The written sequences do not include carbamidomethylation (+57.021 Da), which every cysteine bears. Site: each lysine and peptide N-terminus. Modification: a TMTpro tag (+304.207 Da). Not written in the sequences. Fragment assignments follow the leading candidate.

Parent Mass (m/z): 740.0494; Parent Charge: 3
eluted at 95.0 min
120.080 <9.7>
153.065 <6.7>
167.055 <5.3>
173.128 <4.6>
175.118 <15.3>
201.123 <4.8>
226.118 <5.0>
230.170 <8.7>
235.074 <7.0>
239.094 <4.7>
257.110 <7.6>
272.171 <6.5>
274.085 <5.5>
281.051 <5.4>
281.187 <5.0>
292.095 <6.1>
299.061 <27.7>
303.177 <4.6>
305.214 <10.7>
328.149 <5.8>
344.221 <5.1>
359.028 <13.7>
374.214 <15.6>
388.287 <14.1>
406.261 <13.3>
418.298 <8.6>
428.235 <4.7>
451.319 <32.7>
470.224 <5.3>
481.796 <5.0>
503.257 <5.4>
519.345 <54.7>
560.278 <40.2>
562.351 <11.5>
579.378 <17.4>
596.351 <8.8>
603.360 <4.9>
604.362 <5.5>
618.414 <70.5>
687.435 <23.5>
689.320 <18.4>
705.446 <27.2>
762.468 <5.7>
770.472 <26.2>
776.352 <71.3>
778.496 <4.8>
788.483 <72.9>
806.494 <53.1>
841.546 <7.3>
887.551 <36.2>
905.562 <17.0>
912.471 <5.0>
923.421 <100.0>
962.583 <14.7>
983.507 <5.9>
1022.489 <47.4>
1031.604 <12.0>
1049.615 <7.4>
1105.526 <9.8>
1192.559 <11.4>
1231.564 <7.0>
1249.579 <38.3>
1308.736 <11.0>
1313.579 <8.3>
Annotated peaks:
y1: 175.118
y2: 303.177
y3: 374.214
y4: 503.257
y5: 560.278
y6: 689.320
y7: 776.352
y8: 923.421
y9: 1022.489
y12: 1313.579
b1: 406.261
b2: 519.345
b3: 618.414
b4: 705.446
b5: 806.494
b6: 905.562
b7: 962.583
b8: 1049.615
y10-CH4SO: 1105.526
y11-CH4SO: 1192.559
y12-CH4SO: 1249.579
b4-H2O: 687.435
b5-H2O: 788.483
b6-H2O: 887.551
b8-H2O: 1031.604
a5: 778.496
int TV-CO: 173.128
int TV: 201.123
int SM[+15.9949]: 235.074
int GSM[+15.9949]-H2O: 274.085
int GSM[+15.9949]: 292.095
imm(F): 120.080
intact tag: 305.214
Putative IDs:
#1 TLVSTVGSM[+15.9949]VFSEGEAQR - firm
Modified residues: oxidation on M9 | Molecular formula: C88[13C]7H157N23[15N]2O33S | Theoretical neutral mass: 2217.1272 Da | Cleavages seen: 17 of 17 | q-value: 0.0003 | Precursor neutral mass: 2217.126 Da

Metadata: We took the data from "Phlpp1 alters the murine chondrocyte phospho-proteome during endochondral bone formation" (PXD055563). In terms of species, the sample is from Mus musculus. Recorded for this sample: material: chondrocytes; extract: phosphopeptide enriched (Fe-NTA); fraction: 12. The proteins had been digested by trypsin. Mass spectrometer: Orbitrap Fusion Lumos.